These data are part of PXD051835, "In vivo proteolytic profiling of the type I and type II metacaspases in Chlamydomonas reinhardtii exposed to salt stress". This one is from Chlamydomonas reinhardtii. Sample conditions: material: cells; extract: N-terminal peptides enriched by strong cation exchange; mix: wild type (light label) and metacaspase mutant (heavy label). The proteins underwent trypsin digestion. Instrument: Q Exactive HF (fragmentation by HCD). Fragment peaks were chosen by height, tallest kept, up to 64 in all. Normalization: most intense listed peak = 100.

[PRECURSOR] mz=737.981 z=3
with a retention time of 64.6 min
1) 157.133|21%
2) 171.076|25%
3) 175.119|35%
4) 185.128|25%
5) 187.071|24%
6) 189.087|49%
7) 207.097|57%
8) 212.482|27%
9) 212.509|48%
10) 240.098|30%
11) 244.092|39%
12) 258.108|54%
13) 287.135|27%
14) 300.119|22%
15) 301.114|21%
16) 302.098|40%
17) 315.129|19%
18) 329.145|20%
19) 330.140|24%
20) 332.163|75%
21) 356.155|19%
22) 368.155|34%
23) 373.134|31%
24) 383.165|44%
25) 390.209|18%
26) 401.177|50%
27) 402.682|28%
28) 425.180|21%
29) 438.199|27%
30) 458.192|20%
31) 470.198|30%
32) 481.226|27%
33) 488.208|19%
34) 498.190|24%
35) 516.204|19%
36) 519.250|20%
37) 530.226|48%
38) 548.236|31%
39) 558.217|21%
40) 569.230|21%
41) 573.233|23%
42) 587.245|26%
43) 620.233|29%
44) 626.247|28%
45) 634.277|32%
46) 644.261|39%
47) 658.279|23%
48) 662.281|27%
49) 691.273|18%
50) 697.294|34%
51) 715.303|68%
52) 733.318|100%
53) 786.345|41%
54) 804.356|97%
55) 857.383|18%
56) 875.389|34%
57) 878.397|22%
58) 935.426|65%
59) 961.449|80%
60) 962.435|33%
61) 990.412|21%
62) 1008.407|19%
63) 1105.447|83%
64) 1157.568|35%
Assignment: AIM(ox)SEGGAAADDVGADAGGSGAASST 0.90
Molecular formula: C85H138N26O41S | Protein match: ShKT domain-containing protein (CHLRE_04g218500v5, A0A2K3DU29) | Protein's organism: Chlamydomonas reinhardtii | Measured neutral mass: 2210.921 Da | Residues the ladder does not order: A1-I2, S4-E5, G14-S24, S25-T26
Ion assignments:
  157.133 a2
  185.128 b2
  189.087 y2-H2O
  207.097 y2
  244.092 int(EGG)
  258.108 int(AAD)
  287.135 int(SGAA)
  301.114 int(DAGG)
  302.098 int(ADD)
  315.129 int(EGGA)
  329.145 int(AAAD)
  332.163 b3
  373.134 int(AADD)
  530.226 b5-H2O
  548.236 b5
  587.245 b6-H2O
  644.261 b7-H2O
  662.281 b7
  715.303 b8-H2O
  733.318 b8
  786.345 b9-H2O
  804.356 b9
  857.383 b10-H2O
  875.389 b10
  990.412 b11
  1008.407 y13
  1105.447 b12